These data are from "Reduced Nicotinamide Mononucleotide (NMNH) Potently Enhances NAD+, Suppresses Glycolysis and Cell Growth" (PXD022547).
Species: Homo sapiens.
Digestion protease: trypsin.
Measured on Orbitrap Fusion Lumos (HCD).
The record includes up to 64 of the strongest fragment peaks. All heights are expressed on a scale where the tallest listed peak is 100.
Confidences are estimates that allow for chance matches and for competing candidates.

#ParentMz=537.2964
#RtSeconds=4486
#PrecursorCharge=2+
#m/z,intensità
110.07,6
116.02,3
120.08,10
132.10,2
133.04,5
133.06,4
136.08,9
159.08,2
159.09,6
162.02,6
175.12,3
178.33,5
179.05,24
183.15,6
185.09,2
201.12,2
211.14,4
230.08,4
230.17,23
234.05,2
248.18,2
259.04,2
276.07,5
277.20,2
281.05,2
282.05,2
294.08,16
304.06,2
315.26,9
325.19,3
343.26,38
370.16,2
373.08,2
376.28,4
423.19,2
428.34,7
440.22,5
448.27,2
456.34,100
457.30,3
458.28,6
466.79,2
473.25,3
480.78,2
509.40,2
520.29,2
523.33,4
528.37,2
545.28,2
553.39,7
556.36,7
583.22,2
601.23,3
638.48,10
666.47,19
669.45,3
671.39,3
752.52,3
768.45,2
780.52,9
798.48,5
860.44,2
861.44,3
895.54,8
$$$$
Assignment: [TMT6plex]-LLPLNDC[Carbamidomethyl] 98%
Formula: C44[13C]4H81N10[15N]O14S | Theoretical neutral mass: 1072.5790 Da | Explained intensity: 69% | Source protein: Cofilin-2 (CFL2, Q9Y281) | Species: Homo sapiens | Specificity: one end was not made by the enzyme
Peaks accounted for: 179.05 (y1); 294.08 (y2); 343.26 (b1); 456.34 (b2); 553.39 (b3); 666.47 (b4); 780.52 (b5); 895.54 (b6); 276.07 (y2-H2O); 601.23 (y5-NH3); 315.26 (a1); 428.34 (a2); 638.48 (a4); 752.52 (a5); 183.15 (internal LP-CO); 211.14 (internal LP); 230.08 (internal ND); 325.19 (internal PLN); 440.22 (internal PLND); 133.04 (C(cam) immonium); 230.17 (cleaved tag)